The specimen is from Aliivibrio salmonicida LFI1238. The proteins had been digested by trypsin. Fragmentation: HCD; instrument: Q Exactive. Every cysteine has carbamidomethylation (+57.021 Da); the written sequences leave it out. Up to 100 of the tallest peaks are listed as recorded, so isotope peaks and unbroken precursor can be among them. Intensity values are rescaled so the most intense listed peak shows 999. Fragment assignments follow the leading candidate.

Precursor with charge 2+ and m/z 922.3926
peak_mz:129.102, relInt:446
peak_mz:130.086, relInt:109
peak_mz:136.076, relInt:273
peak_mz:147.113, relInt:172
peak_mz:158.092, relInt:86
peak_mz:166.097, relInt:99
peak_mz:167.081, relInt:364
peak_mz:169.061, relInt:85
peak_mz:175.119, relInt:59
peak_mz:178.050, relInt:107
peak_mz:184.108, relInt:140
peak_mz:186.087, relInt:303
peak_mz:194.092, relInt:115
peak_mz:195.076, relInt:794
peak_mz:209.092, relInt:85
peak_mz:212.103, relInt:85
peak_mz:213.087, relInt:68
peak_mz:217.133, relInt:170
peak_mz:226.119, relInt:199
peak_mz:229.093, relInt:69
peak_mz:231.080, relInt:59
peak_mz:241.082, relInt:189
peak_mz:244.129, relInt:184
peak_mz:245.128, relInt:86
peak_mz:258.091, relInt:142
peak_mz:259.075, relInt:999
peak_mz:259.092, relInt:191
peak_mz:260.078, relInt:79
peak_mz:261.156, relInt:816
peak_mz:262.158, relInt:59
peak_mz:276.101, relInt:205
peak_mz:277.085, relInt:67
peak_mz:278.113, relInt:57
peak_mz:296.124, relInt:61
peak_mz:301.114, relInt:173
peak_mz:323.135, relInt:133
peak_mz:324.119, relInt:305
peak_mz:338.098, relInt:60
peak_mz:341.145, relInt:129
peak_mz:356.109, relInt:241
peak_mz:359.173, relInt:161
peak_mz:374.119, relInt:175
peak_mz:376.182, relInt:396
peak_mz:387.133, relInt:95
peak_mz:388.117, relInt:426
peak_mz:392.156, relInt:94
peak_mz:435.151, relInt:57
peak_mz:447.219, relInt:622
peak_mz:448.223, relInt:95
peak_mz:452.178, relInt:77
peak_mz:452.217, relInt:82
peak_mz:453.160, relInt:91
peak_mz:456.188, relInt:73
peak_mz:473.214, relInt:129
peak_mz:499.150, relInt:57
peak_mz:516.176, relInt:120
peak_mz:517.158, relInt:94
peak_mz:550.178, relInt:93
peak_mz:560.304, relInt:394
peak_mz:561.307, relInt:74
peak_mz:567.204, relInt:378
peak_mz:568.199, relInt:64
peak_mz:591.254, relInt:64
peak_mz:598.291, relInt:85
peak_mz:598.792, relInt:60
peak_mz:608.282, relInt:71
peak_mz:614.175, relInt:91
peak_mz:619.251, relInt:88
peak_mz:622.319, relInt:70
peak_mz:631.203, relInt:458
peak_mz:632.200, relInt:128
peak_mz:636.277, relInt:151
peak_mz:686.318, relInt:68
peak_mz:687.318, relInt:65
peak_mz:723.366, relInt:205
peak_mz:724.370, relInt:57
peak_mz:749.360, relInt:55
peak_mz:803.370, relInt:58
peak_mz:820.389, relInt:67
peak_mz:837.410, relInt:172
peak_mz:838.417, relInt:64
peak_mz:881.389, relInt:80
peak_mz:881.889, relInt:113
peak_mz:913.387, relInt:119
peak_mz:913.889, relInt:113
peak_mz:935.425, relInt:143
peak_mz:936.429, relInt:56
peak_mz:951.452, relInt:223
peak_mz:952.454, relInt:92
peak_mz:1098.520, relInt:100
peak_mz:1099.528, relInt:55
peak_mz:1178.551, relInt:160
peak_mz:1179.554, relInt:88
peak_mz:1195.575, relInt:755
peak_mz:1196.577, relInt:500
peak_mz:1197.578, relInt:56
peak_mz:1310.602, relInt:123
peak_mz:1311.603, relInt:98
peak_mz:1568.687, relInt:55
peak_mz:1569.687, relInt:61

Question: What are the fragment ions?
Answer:
m/z 147.113: y1 +K
m/z 261.156: y2 +N
m/z 376.182: y3 +D
m/z 447.219: y4 +A
m/z 560.304: y5 +L
m/z 723.366: y6 +Y
m/z 837.410: y7 +N
m/z 951.452: y8 +N
m/z 1098.520: y9 +F
m/z 1195.575: y10 +P
m/z 598.291: y10++
m/z 1310.602: y11 +D
m/z 1568.687: y13 +EE
m/z 276.101: b2 +QM(+15.99)
m/z 129.102: y1-H2O
m/z 130.086: y1-NH3
m/z 244.129: y2-NH3
m/z 820.389: y7-NH3
m/z 1178.551: y10-NH3
m/z 212.103: b2-CH4SO
m/z 258.091: b2-H2O
m/z 259.075: b2-NH3
m/z 341.145: b3-CH4SO
m/z 387.133: b3-H2O
m/z 388.117: b3-NH3
m/z 516.176: b4-H2O
m/z 517.158: b4-NH3
m/z 631.203: b5-H2O
m/z 913.387: precursor-H2O++
m/z 213.087: int DP
m/z 217.133: int PF-CO
m/z 229.093: int NN
m/z 241.082: int EE-H2O
m/z 245.128: int PF
m/z 259.092: int EE
m/z 277.085: int M(+15.99)E
m/z 278.113: int NY
m/z 301.114: int ADN
m/z 356.109: int EED-H2O
m/z 359.173: int PFN
m/z 374.119: int EED
m/z 392.156: int NNY
m/z 473.214: int PFNN
m/z 636.277: int PFNNY
m/z 749.360: int PFNNYL
m/z 136.076: imm. Y
m/z 260.078: b2-NH3 isotope
m/z 262.158: y2 isotope
m/z 448.223: y4 isotope
m/z 561.307: y5 isotope
m/z 598.792: y10++ isotope
m/z 632.200: b5-H2O isotope
m/z 724.370: y6 isotope
m/z 838.417: y7 isotope
m/z 913.889: precursor-H2O++ isotope
m/z 952.454: y8 isotope
m/z 1099.528: y9 isotope
m/z 1179.554: y10-NH3 isotope
m/z 1196.577: y10 isotope
m/z 1197.578: y10 2nd isotope
m/z 1311.603: y11 isotope
m/z 1569.687: y13 isotope

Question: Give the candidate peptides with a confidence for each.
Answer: QM(+15.99)EEDPFNNYLADNK
Probability correct: 0.99

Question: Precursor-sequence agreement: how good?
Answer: With a calculated m/z of 922.3938, the error comes to -1.3 ppm.

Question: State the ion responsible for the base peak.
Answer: You are looking at b2-NH3 at m/z 259.075, which corresponds to the first 2 residues (QM), charge 1+ after loss of ammonia.

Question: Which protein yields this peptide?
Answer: 30S ribosomal protein S1 (rpsA, B6EIY0), residues 435 to 449.